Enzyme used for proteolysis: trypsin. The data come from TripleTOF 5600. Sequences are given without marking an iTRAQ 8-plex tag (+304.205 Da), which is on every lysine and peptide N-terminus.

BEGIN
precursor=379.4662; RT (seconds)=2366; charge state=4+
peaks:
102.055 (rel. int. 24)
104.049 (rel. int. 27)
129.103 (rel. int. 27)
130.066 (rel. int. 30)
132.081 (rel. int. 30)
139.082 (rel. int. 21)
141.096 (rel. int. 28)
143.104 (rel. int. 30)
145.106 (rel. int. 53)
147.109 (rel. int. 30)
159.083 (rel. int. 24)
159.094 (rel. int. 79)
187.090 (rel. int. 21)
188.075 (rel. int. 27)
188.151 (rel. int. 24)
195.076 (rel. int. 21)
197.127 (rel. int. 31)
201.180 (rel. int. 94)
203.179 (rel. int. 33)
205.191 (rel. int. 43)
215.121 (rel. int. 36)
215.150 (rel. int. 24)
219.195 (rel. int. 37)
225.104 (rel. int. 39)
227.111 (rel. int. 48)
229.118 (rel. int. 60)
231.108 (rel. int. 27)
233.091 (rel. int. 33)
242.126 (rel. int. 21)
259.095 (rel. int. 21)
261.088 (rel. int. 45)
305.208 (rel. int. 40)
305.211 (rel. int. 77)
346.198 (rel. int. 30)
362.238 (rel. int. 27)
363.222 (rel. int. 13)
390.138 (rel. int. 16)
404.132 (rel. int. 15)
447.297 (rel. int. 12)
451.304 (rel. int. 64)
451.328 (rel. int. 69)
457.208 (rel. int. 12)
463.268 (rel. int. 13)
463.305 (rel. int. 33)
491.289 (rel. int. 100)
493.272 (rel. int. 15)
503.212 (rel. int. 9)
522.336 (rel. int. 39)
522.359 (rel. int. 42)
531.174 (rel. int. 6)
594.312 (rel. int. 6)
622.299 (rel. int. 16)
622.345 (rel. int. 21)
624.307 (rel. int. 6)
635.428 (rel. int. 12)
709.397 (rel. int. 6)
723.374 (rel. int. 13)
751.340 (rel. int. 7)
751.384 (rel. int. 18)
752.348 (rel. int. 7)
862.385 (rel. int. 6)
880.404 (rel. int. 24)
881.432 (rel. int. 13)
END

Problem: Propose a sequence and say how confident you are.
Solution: WMEELAK [very high, 99%]

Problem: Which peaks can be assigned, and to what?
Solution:
102.055  E immonium
159.094  W immonium
305.211  whole tag
390.138  int. MEE
451.328  y1
463.305  a1
491.289  b1
522.359  y2
622.345  b2
635.428  y3
723.374  a3
751.384  b3
862.385  b4-H2O
880.404  b4

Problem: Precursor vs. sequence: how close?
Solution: Calc. m/z 379.4679, error -4.4 ppm.